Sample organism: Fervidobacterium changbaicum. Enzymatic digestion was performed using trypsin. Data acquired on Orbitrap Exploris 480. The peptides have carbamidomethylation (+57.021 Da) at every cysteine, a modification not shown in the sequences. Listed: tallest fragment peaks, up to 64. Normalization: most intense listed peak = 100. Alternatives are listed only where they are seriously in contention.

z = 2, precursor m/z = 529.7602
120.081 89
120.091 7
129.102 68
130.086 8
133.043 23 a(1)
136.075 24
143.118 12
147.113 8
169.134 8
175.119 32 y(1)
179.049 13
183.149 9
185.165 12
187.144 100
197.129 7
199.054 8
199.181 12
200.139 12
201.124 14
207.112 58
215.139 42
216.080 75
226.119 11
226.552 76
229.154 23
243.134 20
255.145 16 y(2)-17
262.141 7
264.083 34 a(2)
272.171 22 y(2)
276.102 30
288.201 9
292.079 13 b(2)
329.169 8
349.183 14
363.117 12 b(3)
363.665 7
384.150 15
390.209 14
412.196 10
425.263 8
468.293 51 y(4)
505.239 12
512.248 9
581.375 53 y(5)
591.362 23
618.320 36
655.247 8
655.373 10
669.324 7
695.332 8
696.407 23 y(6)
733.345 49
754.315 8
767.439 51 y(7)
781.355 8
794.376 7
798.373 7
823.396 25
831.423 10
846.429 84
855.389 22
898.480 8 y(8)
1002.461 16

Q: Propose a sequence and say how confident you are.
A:
  CMADLPVPR 0.99

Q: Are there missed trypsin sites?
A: It has none.

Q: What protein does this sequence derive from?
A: NADP-binding protein (CBS1_07510, A0ABX5QTJ1), residues 321 to 329.